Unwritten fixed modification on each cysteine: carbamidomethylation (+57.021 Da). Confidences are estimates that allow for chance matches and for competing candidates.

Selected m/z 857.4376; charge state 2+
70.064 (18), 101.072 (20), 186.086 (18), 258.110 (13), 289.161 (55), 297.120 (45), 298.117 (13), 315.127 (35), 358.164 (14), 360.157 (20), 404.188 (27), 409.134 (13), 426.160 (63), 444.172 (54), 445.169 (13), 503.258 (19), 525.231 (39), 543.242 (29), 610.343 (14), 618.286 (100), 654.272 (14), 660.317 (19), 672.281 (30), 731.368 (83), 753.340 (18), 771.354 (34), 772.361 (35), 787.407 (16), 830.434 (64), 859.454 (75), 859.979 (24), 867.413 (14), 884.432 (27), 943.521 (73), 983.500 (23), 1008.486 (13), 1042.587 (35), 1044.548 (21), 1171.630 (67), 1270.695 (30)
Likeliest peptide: EGQEVEVLVLDVDNR
Assignment confidence: 0.99
Chemical formula: C72H120N20O28 | Calculated monoisotopic mass: 1712.8581 Da | Share of listed intensity explained: 77% | Bonds covered: 11 of 14 | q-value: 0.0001 | Protein match: Polyribonucleotide nucleotidyltransferase (pnp, A0A7L9GL88) | Precursor neutral mass: 1712.861 Da
Peaks accounted for:
70.064 18 none
101.072 20 immonium Q
186.086 18 internal-GQ
258.110 13 internal-QE
289.161 55 y2
297.120 45 b3-H2O
298.117 13 none
315.127 35 b3
358.164 14 none
360.157 20 none
404.188 27 y3
409.134 13 none
426.160 63 b4-H2O
444.172 54 b4
445.169 13 none
503.258 19 y4
525.231 39 b5-H2O
543.242 29 b5
610.343 14 none
618.286 100 y5
654.272 14 b6-H2O
660.317 19 none
672.281 30 b6
731.368 83 y6
753.340 18 b7-H2O
771.354 34 b7
772.361 35 none
787.407 16 none
830.434 64 y7
859.454 75 none
859.979 24 none
867.413 14 b8-NH3
884.432 27 b8
943.521 73 y8
983.500 23 b9
1008.486 13 none
1042.587 35 y9
1044.548 21 none
1171.630 67 y10
1270.695 30 y11

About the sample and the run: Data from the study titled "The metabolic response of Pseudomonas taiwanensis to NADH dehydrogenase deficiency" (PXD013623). Sample source (organism): Pseudomonas taiwanensis. Conditions of this sample: strain: VLB120; material: cells. Proteins were proteolysed with trypsin. Source instrument: 6550 iFunnel Q-TOF LC/MS.